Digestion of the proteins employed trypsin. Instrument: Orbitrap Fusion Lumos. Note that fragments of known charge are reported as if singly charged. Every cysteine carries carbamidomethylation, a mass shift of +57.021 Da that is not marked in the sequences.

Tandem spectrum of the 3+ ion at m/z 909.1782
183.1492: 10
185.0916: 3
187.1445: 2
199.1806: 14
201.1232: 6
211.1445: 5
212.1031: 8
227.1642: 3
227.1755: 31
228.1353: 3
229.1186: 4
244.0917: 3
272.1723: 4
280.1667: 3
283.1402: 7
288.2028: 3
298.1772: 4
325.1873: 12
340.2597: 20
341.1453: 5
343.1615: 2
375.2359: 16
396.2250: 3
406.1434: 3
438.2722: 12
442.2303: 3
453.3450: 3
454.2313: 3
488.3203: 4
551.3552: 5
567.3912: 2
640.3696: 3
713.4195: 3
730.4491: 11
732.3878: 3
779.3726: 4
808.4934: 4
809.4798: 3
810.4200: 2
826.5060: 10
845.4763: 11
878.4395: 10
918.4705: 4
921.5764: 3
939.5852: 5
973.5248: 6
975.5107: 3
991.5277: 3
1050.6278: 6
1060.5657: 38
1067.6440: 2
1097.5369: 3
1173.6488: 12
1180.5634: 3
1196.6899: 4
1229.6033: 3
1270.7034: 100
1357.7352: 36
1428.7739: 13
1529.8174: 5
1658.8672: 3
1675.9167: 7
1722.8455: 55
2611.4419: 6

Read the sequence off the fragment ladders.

The precursor's neutral mass is 2724.513 Da, given m/z 909.1782 and charge 3+.

y ladder from the C-terminus, baseline water + proton = 19.018:
y2 288.2028: +269.1850 = a mass that would fit L/I + R
y3 375.2359: +87.0331 = S
y4 488.3203: +113.0844 = L/I
y6 730.4491: +242.1288 = a mass that would fit E + L/I, or K + N
y7 845.4763: +115.0272 = D
y8 973.5248: +128.0485 = Q
y9 1060.5657: +87.0409 = S
y10 1173.6488: +113.0831 = L/I
y11 1270.7034: +97.0546 = P
y12 1357.7352: +87.0318 = S
y13 1428.7739: +71.0387 = A
y14 1529.8174: +101.0435 = T
y15 1658.8672: +129.0498 = E
Last y -> MH+ (whole peptide): 1066.65 = an unread stretch

b-ion ladder, read starting at the N-terminus, from a single proton (1.007):
b2 227.1755: +226.1682 = tentatively L/I + L/I
b3 340.2597: +113.0842 = L/I
b4 453.3450: +113.0853 = L/I
b5 567.3912: +114.0462 = N
b(n) 826.5060: +259.1148 = a mass that would fit C(+57.02) + V, or M + Q
b(n) 939.5852: +113.0792 = L/I
b(n) 1067.6440: +128.0588 = Q
b(n) 1196.6899: +129.0459 = E

Sequence with mass gaps: [gap 226.1682]LLN[gap 259.1148]LQETASPLSQD[gap 242.1288]LS[gap 269.1850]. Any L could be I.

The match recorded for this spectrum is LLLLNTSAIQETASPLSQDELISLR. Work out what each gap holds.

226.1682: LL, 226.168 by calculation
259.1148: TSA, 259.117 by calculation
242.1288: EL, 242.127 by calculation
269.1850: LR, 269.185 by calculation
Whole peptide: calculated 2724.491 Da, measured 2724.513.

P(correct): 90%
Ions assigned: 183.1492 [internal PL-CO], 185.0916 [internal SP], 199.1806 [a2+], 201.1232 [internal LS], 211.1445 [internal PL], 227.1755 [b2+], 228.1353 [internal LN], 244.0917 [internal QD], 280.1667 [internal SPL-H2O], 288.2028 [y2+], 298.1772 [internal SPL], 340.2597 [b3+], 375.2359 [y3+], 442.2303 [internal AIQE], 453.3450 [b4+], 488.3203 [y4+], 567.3912 [b5+], 713.4195 [y6-NH3+], 730.4491 [y6+], 808.4934 [b8-H2O+], 809.4798 [b8-NH3+], 826.5060 [b8+], 845.4763 [y7+], 921.5764 [b9-H2O+], 939.5852 [b9+], 973.5248 [y8+], 1050.6278 [b10-NH3+], 1060.5657 [y9+], 1067.6440 [b10+], 1173.6488 [y10+], 1196.6899 [b11+], 1270.7034 [y11+], 1357.7352 [y12+], 1428.7739 [y13+], 1529.8174 [y14+], 1658.8672 [y15+]